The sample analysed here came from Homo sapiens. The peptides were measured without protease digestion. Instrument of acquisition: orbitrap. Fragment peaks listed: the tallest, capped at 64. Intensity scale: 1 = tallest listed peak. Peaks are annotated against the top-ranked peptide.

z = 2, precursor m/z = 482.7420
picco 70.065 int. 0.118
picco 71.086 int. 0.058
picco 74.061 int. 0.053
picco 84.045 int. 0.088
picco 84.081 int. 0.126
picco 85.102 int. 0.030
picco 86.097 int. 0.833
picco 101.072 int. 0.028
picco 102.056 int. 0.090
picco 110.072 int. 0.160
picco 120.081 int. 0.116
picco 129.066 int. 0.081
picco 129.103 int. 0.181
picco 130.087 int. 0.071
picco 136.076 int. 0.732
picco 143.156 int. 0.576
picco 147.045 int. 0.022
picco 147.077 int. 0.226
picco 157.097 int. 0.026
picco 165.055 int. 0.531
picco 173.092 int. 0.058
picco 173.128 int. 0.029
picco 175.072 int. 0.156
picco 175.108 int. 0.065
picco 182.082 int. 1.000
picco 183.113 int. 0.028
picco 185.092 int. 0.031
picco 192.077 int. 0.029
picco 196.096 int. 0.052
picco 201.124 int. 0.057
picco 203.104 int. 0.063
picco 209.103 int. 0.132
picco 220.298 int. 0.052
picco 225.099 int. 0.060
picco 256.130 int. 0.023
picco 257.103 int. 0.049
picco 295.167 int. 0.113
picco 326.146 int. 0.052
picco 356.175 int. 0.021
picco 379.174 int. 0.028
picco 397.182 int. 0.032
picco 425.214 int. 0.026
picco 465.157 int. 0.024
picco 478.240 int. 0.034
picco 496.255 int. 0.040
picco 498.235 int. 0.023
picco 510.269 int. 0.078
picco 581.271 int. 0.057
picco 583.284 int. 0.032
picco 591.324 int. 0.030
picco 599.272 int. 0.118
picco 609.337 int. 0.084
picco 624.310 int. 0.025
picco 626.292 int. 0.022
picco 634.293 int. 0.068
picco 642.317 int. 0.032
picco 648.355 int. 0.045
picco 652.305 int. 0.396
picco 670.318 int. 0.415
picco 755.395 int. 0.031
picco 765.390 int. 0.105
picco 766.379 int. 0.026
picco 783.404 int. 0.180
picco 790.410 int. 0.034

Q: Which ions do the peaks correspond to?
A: y1 +Y at 182.082, y2 +L at 295.167, y7 at 790.410, b2 +SS at 175.072, b5 +VSH at 498.235, b7 +TA at 670.318, b8 +L at 783.404, b3-H2O at 256.130, b6-H2O at 581.271, b7-H2O at 652.305, b8-H2O at 765.390, a2 at 147.077, internal TA at 173.092, internal SH at 225.099, internal SHT at 326.146, internal SHTA at 397.182, internal VSHT at 425.214, immonium T at 74.061, immonium L/I at 86.097, immonium H at 110.072, immonium Y at 136.076

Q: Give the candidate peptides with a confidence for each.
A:
* SSVSHTALY | 0.99

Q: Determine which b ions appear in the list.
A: b2, b5, b7 and b8.

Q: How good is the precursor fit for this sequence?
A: Computed m/z 482.7404, giving +3.4 ppm error.

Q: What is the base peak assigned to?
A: The m/z 182.082 peak is y1, meaning the last residue (Y), charge 1+.

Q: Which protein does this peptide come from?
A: Bromodomain-containing protein 2 (BRD2, P25440), residues 219 to 227.